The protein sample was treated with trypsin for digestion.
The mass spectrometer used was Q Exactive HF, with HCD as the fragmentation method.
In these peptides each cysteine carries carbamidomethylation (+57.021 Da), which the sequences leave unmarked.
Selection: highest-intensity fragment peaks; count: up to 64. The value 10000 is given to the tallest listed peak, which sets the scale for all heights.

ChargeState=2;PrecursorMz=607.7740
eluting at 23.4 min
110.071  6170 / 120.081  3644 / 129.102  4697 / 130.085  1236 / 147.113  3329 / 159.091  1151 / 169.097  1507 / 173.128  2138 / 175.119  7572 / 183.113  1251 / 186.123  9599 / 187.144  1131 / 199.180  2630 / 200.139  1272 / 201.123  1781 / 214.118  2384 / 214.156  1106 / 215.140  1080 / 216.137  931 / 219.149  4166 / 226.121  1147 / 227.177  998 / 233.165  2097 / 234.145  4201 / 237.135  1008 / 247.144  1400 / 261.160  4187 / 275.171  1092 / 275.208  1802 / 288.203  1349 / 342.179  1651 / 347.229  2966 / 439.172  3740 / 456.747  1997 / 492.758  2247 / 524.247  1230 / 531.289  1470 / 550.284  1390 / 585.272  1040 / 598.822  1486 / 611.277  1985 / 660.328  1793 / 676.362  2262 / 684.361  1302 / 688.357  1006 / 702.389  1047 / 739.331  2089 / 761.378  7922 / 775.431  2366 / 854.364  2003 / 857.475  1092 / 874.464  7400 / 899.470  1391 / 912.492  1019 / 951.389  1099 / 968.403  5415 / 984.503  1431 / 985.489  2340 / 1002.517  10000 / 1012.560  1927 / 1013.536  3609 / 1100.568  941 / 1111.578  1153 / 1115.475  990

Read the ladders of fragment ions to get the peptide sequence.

Converting the precursor at m/z 607.7740 (2+) to neutral mass gives 1213.533 Da.

y series (read from the C-terminus; start 19.018, water plus a proton):
y1 175.119: +156.101 = R
y(n) 524.247: +349.128 = a gap (could be W + Y, in either order)
y(n) 611.277: +87.030 = S
y(n) 739.331: +128.054 = Q
y(n) 854.364: +115.033 = D
y(n) 968.403: +114.039 = N
y(n) 1115.475: +147.072 = F
The whole peptide (MH+) lies 99.07 above the last y ion, matching V

These singly charged ions give only part of the sequence: VFNDQS[gap 349.128]R.

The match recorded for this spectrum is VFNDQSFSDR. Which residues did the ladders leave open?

- FSD: calculated 349.127, observed 349.128
The peptide's calculated mass is 1213.536 Da.

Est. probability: 99%
Assignments: y1+ at 175.119, y8+ at 968.403, a2+ at 219.149, immonium F at 120.081, y6+ at 739.331, y7+ at 854.364, y5+ at 611.277, b2+ at 247.144, y4+ at 524.247, y9+ at 1115.475